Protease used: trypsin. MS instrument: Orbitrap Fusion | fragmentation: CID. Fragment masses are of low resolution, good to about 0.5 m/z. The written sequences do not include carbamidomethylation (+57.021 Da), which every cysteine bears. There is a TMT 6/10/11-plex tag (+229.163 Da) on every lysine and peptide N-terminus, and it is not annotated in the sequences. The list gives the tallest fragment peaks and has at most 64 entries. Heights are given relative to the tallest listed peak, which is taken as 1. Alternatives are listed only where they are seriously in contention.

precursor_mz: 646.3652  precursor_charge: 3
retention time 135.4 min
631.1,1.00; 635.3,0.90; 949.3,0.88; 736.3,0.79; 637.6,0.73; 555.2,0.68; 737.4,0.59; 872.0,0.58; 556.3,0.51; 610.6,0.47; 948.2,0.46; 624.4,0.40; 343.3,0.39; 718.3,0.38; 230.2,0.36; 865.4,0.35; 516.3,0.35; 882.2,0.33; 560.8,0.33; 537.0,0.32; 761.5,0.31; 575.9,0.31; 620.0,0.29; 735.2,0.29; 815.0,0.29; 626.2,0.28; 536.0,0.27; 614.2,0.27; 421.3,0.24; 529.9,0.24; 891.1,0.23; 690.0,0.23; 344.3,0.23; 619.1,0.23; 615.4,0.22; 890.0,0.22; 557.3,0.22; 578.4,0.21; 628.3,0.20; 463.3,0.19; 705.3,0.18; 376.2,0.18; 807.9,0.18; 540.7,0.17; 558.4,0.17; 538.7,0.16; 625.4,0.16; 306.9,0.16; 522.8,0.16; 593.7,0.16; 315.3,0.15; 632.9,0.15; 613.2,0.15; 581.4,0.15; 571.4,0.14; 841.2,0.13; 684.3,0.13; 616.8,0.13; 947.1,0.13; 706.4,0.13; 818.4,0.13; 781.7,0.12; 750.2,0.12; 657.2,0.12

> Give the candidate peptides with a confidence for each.
1. RPEILSFFSTNLQR (secure)

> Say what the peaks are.
306.9 b3(2+)
463.3 b6(2+)
537.0 b7(2+)
610.6 b8(2+)
613.2 y5-18
631.1 y5
718.3 y6
761.5 b11(2+)
818.4 b12(2+)
865.4 y7
882.2 b13(2+)

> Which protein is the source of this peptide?
Integrator complex subunit 1 (INTS1, Q8N201), residues 2077 to 2090.

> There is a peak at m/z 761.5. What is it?
The signal at m/z 761.5 is annotated b11(2+): the first 11 residues (RPEILSFFSTN), charge 2+.

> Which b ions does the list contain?
b3, b6, b7, b8, b11, b12 and b13.

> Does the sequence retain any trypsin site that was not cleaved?
It has none.